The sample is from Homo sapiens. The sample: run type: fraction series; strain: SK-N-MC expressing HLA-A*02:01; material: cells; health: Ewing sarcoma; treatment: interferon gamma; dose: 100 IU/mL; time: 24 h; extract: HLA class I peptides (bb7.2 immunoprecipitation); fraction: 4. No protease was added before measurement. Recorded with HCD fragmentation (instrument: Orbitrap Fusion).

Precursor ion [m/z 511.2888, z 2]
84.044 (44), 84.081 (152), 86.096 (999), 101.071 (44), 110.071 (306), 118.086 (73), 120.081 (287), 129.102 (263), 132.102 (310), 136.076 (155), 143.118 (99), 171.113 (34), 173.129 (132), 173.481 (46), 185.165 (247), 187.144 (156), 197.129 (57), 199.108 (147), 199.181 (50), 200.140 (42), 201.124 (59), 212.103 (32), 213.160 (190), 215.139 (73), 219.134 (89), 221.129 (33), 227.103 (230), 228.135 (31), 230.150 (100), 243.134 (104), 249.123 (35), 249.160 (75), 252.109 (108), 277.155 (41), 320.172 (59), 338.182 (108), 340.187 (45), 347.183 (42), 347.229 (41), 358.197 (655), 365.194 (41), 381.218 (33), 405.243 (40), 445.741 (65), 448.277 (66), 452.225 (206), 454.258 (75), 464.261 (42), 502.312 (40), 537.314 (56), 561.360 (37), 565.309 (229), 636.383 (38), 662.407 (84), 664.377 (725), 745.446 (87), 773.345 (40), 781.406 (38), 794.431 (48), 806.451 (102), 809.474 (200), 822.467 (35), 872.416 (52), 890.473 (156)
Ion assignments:
  84.044 immonium E-18
  86.096 immonium L/I
  110.071 immonium H
  132.102 y1
  173.129 a2
  197.129 int VP
  199.108 int PE-28
  200.140 int NI-28
  201.124 b2
  227.103 int PE
  228.135 int NI
  243.134 y2-18
  252.109 int HN
  320.172 b3-18
  338.182 b3
  340.187 y3-18
  358.197 y3
  365.194 int LHN
  381.218 b7^2+
  445.741 b8^2+
  452.225 b4
  464.261 int HNIV
  537.314 a5
  565.309 b5
  636.383 a6
  664.377 b6
  890.473 b8
Matches: {"SLHNIVPEI": "firm"}
Mods: none; Calculated monoisotopic mass: 1020.5604 Da; Error: +2.6 ppm; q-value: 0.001; Protein: Ewing's tumor-associated antigen 1 (ETAA1, Q9NY74); Position in protein: 239-247; Taxon: Homo sapiens; Observed mass: 1020.563 Da; Stretches of unproven order: S1-L2
Probably mixed in: VLFTITKTV (2+), giving y1 118.086, b2 213.160, y2 219.134, y3 347.229, y4 448.277, y5 561.360, y6 662.407, y7 809.474